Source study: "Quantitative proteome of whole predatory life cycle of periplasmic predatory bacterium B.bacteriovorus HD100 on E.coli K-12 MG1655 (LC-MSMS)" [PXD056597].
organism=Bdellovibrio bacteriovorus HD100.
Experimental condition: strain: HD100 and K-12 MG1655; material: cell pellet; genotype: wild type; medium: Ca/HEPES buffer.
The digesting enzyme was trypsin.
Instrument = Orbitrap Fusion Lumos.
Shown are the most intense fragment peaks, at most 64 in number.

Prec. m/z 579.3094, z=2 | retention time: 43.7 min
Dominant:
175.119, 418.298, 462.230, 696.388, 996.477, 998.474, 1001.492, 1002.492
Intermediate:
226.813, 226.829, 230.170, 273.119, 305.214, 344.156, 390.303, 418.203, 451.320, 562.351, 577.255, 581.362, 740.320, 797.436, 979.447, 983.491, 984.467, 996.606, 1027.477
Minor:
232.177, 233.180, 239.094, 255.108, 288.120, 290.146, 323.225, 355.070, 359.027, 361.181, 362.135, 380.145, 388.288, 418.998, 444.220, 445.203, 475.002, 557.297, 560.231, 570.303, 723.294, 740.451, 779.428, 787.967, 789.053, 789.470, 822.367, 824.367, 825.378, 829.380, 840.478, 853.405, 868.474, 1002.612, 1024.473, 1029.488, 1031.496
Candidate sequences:
1. [+304.2071]-LYDTADR [confident, 99%]
PTMs: a TMTpro tag on the N-terminus
Bond coverage: 6 of 6
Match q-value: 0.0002
From protein: Putative sun protein (sun, Q6MNX6)
Position in protein: 284-290
Organism: Bdellovibrio bacteriovorus
Measured neutral mass: 1156.604 Da
Explained peaks: 462.23 is y4+, 175.12 is y1+, 696.39 is b3+, 418.30 is b1+, 983.49 is b6+, 740.32 is y6+, 273.12 is y2-NH3+, 581.36 is b2+, 797.44 is b4+, 305.21 is cleaved tag, 390.30 is a1+, 577.26 is y5+, 344.16 is y3-NH3+, 868.47 is b5+, 361.18 is y3+, 779.43 is b4-H2O+, 290.15 is y2+, 560.23 is y5-NH3+, 445.20 is y4-NH3+, 570.30 is parent-H2O++, 444.22 is y4-H2O+, 380.15 is int(YDT), 723.29 is y6-NH3+, 288.12 is int(DTA), 362.14 is int(YDT-H2O), 840.48 is a5+